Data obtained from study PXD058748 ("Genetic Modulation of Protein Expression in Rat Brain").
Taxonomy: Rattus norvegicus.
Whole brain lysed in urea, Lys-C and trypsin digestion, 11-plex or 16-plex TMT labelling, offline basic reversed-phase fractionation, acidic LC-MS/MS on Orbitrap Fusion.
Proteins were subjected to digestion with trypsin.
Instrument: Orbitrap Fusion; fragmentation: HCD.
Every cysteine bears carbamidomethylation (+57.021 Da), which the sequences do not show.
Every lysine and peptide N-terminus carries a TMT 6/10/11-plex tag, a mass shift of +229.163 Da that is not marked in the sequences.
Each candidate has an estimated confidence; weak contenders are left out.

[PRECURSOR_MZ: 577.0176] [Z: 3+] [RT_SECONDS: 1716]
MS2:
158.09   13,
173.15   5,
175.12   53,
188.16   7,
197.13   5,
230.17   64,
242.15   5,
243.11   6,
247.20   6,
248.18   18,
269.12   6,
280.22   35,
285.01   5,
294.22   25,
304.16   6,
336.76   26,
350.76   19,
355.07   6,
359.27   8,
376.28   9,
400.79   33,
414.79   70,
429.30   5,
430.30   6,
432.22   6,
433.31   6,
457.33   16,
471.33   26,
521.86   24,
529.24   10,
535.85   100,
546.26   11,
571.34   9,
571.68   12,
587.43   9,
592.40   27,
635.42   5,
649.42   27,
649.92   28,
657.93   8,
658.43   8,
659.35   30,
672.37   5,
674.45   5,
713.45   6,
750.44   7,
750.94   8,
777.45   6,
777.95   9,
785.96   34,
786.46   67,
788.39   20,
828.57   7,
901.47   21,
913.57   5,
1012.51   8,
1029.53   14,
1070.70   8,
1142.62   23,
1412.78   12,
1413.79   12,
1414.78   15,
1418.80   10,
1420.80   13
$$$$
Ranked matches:
- KLQLELNQER (secure, 99%)
Mods: only the fixed ones; Calculated monoisotopic mass: 1728.0300 Da; Error: +0.6 ppm; Explained intensity: 59%; Source protein: Rho-associated protein kinase 1 (Rock1, Q63644); Taxon: Rattus norvegicus; Precursor neutral mass: 1728.031 Da; Stretches of unproven order: none
Peak annotations: y1-NH3 = 158.09, y1 = 175.12, tag ion = 230.17, internal LQ = 242.15, internal NQ = 243.11, b1++ = 294.22, y2 = 304.16, b2++ = 350.76, b3++ = 414.79, y3 = 432.22, b4++ = 471.33, y4-NH3 = 529.24, b5++ = 535.85, y4 = 546.26, prec-NH3+++ = 571.34, prec-NH3+++ 13C = 571.68, b1 = 587.43, b6++ = 592.40, b7++ = 649.42, b7++ 13C = 649.92, y5 = 659.35, b8++ = 713.45, y6 = 788.39, b3 = 828.57, y7 = 901.47, y8-NH3 = 1012.51, y8 = 1029.53, b5 = 1070.70, y9 = 1142.62